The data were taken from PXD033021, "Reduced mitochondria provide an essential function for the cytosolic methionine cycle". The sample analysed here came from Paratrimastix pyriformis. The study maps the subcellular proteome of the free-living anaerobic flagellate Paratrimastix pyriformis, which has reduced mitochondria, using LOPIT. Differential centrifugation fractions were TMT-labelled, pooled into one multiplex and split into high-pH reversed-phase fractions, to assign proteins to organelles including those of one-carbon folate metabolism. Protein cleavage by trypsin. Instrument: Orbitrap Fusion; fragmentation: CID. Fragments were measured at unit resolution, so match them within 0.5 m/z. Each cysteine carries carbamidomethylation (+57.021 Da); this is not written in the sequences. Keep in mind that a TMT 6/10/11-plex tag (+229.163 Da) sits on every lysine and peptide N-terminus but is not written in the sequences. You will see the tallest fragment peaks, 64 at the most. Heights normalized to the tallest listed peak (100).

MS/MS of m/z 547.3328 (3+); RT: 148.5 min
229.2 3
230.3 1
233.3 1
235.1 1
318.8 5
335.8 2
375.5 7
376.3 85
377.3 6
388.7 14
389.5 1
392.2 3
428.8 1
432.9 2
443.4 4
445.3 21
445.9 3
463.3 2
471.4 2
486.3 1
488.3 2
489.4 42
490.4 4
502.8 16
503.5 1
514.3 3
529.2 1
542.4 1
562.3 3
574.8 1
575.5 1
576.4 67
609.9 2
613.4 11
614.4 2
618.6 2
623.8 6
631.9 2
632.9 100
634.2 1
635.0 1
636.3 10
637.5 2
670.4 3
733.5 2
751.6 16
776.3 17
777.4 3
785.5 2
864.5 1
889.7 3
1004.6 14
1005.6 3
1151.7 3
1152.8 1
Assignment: NVVAYLDFLK
Confidence in the match: near certain
Other possibilities: none
Mods: only the fixed ones
Chemical formula: C73[13C]8H128N14[15N]2O19
Calculated monoisotopic mass: 1638.9751 Da
Backbone bonds with an ion: 7 of 9
From protein: Apoptosis inhibitory 5 (PAPYR_4400, A0ABQ8UMG6)
Protein's organism: Paratrimastix pyriformis
Observed mass: 1638.977 Da
Fragment annotation:
229.2 3 unassigned
230.3 1 unassigned
233.3 1 unassigned
235.1 1 unassigned
318.8 5 y3++
335.8 2 unassigned
375.5 7 unassigned
376.3 85 y1+
377.3 6 y1+ M+1
388.7 14 b5++
389.5 1 unassigned
392.2 3 unassigned
428.8 1 unassigned
432.9 2 y5++
443.4 4 b2+
445.3 21 b6++
445.9 3 unassigned
463.3 2 unassigned
471.4 2 unassigned
486.3 1 unassigned
488.3 2 unassigned
489.4 42 y2+
490.4 4 y2+ M+1
502.8 16 b7++
503.5 1 unassigned
514.3 3 unassigned
529.2 1 unassigned
542.4 1 unassigned
562.3 3 unassigned
574.8 1 unassigned
575.5 1 unassigned
576.4 67 b8++
609.9 2 unassigned
613.4 11 b4+
614.4 2 b4+ M+1
618.6 2 unassigned
623.8 6 b9-H2O++
631.9 2 unassigned
632.9 100 b9++
634.2 1 unassigned
635.0 1 unassigned
636.3 10 y3+
637.5 2 y3+ M+1
670.4 3 unassigned
733.5 2 unassigned
751.6 16 y4+
776.3 17 b5+
777.4 3 b5+ M+1
785.5 2 unassigned
864.5 1 unassigned
889.7 3 b6+
1004.6 14 b7+
1005.6 3 b7+ M+1
1151.7 3 b8+
1152.8 1 b8+ M+1